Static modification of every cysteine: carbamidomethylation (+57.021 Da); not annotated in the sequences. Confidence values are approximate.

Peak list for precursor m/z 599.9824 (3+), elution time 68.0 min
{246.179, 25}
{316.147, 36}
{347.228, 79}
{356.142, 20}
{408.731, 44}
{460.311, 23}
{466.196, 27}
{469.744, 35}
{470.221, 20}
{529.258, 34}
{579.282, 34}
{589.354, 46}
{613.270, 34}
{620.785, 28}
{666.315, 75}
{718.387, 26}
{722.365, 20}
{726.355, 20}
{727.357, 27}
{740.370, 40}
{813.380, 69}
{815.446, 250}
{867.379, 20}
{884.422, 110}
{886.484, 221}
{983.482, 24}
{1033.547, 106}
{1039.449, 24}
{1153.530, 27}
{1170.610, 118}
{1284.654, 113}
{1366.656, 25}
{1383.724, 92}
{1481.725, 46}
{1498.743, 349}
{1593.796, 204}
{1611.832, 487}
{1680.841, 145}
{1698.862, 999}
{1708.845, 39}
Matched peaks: 246.179: y2, 316.147: int. SLD, 347.228: y3, 356.142: int. PEE, 460.311: y4, 589.354: y5, 718.387: y6, 726.355: b13++, 815.446: y7, 886.484: y8, 983.482: b9, 1033.547: y9, 1170.610: y10, 1284.654: y11, 1383.724: y12, 1481.725: y13-NH3, 1498.743: y13, 1611.832: y14, 1680.841: y15-H2O, 1698.862: y15
Shortlist:
#1 VSLDVNHFAPEELTVK	firm
Mods: none | Molecular formula: C81H128N20O26 | Calculated mass: 1796.9309 Da | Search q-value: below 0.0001 | Source protein: Heat shock protein beta-1 (HSPB1, Q3T149) | Neutral mass: 1796.925 Da | Residues the ladder does not order: V15-K16

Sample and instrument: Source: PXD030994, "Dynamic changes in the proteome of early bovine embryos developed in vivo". Species sampled: Bos taurus. Digestion protease: trypsin. Instrument: timsTOF Pro.